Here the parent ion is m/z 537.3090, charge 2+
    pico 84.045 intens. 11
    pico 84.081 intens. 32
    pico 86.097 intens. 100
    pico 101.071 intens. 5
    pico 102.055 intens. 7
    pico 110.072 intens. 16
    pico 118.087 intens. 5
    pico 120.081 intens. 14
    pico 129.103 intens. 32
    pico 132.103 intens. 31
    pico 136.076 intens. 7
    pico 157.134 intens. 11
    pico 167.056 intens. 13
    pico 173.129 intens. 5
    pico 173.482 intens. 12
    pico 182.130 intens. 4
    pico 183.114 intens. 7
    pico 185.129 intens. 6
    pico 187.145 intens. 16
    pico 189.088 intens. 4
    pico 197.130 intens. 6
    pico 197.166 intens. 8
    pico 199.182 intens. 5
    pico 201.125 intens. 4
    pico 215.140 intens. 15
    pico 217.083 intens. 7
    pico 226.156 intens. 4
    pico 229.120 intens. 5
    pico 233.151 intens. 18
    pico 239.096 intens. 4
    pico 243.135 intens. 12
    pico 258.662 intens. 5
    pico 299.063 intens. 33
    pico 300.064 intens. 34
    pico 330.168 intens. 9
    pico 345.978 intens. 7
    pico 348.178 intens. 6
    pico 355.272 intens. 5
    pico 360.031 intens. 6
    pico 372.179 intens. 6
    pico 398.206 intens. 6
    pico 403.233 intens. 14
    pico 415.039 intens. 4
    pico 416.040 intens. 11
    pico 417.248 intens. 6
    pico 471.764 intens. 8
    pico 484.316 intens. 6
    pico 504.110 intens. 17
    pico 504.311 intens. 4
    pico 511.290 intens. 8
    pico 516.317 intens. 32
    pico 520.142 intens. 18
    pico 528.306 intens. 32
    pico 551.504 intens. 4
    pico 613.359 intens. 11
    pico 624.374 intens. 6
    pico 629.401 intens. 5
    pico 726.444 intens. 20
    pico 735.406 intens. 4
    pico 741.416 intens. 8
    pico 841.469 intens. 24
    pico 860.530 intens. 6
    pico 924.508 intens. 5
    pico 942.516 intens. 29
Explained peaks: y1 +L 132.103 | y2 +T 233.151 | y3 +D 348.178 | b3 +KIL 355.272 | b4 +E 484.316 | b5 +E 613.359 | b6 +I 726.444 | b7 +D 841.469 | b8 +T 942.516 | b8²⁺ 471.764 | y2-H2O 215.140 | y3-H2O 330.168 | b8-H2O 924.508 | prec-H2O²⁺ 528.306 | LEE internal 372.179 | immonium E-H2O 84.045 | immonium K-NH3 84.081 | immonium L/I 86.097 | immonium E 102.055
Best hit: KILEEIDTL (confidence 99%)
PTMs: none; Calculated monoisotopic mass: 1072.6016 Da; Explained intensity: 45%; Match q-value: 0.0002; Taxon: Homo sapiens

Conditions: The sample was sourced from Homo sapiens. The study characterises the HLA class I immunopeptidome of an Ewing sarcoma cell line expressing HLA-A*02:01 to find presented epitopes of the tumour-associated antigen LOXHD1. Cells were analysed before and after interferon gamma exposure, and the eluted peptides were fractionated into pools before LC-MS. Sample details: run type: fraction series; strain: SK-N-MC expressing HLA-A*02:01; material: cells; health: Ewing sarcoma; treatment: interferon gamma; dose: 100 IU/mL; time: 24 h; extract: HLA class I peptides (bb7.2 immunoprecipitation); fraction: 1. No protease digestion was performed before the peptides were measured. Fragmentation was carried out by HCD, with Orbitrap Fusion as the instrument.